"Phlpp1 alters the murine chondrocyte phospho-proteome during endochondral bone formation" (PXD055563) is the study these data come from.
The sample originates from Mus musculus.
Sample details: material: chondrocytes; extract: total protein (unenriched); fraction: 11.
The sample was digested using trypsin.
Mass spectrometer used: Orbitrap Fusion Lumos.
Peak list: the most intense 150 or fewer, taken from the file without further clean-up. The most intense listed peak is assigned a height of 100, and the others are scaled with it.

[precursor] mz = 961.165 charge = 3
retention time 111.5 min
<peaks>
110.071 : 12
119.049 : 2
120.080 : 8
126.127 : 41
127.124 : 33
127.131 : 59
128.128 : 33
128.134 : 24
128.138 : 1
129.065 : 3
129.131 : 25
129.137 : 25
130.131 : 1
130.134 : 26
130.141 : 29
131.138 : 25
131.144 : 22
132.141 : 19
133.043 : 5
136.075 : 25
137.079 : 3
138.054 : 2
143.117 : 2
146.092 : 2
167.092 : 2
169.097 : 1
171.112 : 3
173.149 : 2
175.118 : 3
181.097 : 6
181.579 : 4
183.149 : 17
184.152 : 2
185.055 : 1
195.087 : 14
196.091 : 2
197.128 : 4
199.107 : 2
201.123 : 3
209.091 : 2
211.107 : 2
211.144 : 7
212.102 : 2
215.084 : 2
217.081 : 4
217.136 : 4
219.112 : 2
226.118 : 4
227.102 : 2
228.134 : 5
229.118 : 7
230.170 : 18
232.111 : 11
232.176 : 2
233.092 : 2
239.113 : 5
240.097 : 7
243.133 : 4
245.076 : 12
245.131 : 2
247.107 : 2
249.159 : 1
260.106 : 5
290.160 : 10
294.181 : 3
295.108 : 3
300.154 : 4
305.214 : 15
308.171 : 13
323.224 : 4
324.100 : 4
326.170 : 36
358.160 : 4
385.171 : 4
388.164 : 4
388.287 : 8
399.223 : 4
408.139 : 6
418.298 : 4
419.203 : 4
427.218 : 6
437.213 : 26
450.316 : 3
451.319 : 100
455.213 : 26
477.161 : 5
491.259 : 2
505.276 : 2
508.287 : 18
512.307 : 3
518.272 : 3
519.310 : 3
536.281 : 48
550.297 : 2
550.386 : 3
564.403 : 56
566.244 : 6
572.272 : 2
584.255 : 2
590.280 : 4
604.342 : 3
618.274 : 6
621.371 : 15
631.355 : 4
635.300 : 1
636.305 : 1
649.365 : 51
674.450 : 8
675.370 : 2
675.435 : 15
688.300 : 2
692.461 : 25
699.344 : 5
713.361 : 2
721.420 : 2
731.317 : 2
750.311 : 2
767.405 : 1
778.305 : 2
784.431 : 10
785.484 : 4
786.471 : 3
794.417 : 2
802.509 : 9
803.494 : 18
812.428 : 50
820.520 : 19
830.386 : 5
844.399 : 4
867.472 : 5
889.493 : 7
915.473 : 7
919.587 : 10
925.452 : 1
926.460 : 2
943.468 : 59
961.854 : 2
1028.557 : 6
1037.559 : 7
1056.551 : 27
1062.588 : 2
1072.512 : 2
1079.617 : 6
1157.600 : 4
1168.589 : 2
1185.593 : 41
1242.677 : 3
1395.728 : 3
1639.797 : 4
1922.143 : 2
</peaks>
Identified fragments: 110.071 -> immonium H; 126.127 -> reporter; 127.124 -> reporter; 127.131 -> reporter; 128.128 -> reporter; 128.134 -> reporter; 128.138 -> reporter; 129.131 -> reporter; 129.137 -> reporter; 130.131 -> reporter; 130.134 -> reporter; 130.141 -> reporter; 131.138 -> reporter; 131.144 -> reporter; 132.141 -> reporter; 133.043 -> immonium C(cam); 136.075 -> immonium Y; 137.079 -> immonium Y 13C; 143.117 -> internal GL-CO; 167.092 -> a2; 171.112 -> internal GL; 183.149 -> internal PI-CO; 184.152 -> internal PI-CO 13C; 195.087 -> b2; 196.091 -> b2 13C; 199.107 -> internal EP-CO; 201.123 -> internal EV-CO; 209.091 -> internal EP-H2O; 211.107 -> internal EV-H2O; 211.144 -> internal PI; 217.081 -> internal DE-CO; 217.136 -> internal MI-CO; 219.112 -> b4^2; 227.102 -> internal EP; 228.134 -> internal VQ; 229.118 -> internal EV; 232.111 -> internal C[Carbamidomethyl]V-CO; 243.133 -> internal LE; 245.076 -> internal DE; 245.131 -> internal MI; 260.106 -> internal C[Carbamidomethyl]V; 290.160 -> b3-H2O; 295.108 -> internal YM; 300.154 -> internal GLE; 305.214 -> whole tag; 308.171 -> b3; 324.100 -> internal YC[Carbamidomethyl]; 326.170 -> internal PID; 358.160 -> internal IDE; 388.164 -> internal C[Carbamidomethyl]VQ; 399.223 -> internal GLEV; 408.139 -> internal DEY; 419.203 -> b4-H2O; 437.213 -> b4; 451.319 -> y1; 455.213 -> internal EPID; 508.287 -> a5; 518.272 -> b5-H2O; 536.281 -> b5; 564.403 -> y2; 618.274 -> internal PIDEY; 621.371 -> a6; 631.355 -> b6-H2O; 649.365 -> b6; 674.450 -> y3-H2O; 675.435 -> y3-NH3; 692.461 -> y3; 778.305 -> internal PIDEYC[Carbamidomethyl]; 784.431 -> a7; 794.417 -> b7-H2O; 802.509 -> y4-H2O; 803.494 -> y4-NH3; 812.428 -> b7; 820.520 -> y4; 915.473 -> a8; 919.587 -> y5; 925.452 -> b8-H2O; 943.468 -> b8; 1028.557 -> a9; 1056.551 -> b9; 1062.588 -> y6-NH3; 1079.617 -> y6; 1157.600 -> a10; 1185.593 -> b10; 1242.677 -> y7; 1395.728 -> b12; 1639.797 -> b14
Top hit: HGLEVIYMIEPIDEYC[Carbamidomethyl]VQQLK[TMTpro]
Match confidence: confident, 99%
Competing matches: none
PTMs: carbamidomethylation on C16 and a TMTpro tag on K21
Formula: C124[13C]7H206N28[15N]2O38S2
Explained intensity: 86%
Bond coverage: 17 of 20
Taxon: Mus musculus